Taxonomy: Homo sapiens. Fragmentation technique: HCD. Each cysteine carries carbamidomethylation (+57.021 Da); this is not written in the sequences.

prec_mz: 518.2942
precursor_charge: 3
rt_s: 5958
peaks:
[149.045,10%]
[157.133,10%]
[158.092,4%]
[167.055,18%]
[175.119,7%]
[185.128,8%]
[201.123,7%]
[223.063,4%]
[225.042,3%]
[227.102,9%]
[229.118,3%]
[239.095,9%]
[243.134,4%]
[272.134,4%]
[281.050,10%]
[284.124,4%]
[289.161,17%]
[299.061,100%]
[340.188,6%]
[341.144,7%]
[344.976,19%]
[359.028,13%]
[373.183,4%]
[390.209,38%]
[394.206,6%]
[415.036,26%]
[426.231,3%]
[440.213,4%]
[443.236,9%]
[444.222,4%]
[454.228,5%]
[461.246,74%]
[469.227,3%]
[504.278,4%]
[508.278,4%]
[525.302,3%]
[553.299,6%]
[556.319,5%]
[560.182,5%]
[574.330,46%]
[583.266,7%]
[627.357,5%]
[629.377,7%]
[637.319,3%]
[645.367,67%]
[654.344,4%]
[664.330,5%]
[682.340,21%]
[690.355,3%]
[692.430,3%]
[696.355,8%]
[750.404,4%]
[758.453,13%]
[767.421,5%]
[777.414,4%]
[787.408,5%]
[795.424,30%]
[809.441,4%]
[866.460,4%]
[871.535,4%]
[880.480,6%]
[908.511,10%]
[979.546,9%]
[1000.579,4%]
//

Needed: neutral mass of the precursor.
Applying (m/z − 1.00728) × 3 yields 1551.861 Da.

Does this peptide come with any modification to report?
Modifications to report: none.

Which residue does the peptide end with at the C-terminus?
It is arginine (R).

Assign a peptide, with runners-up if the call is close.
VGGPEIELIAIATGGR
Match probability: 0.99

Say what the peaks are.
157.133,IA-CO internal
158.092,y1-NH3+
175.119,y1+
185.128,IA internal
227.102,PE internal
243.134,EI internal
272.134,y3-NH3+
284.124,GPE internal
289.161,y3+
340.188,PEI internal
341.144,GGPE internal
373.183,y4-NH3+
390.209,y4+
440.213,b5+
443.236,y5-H2O+
444.222,y5-NH3+
461.246,y5+
469.227,PEIE internal
525.302,a6+
553.299,b6+
556.319,y6-H2O+
574.330,y6+
627.357,y7-H2O+
645.367,y7+
654.344,a7+
664.330,b7-H2O+
682.340,b7+
758.453,y8+
777.414,b8-H2O+
795.424,b8+
871.535,y9+
908.511,b9+
979.546,b10+
1000.579,y10+

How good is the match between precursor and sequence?
Against the calculated m/z of 518.2946, the error is -0.8 ppm.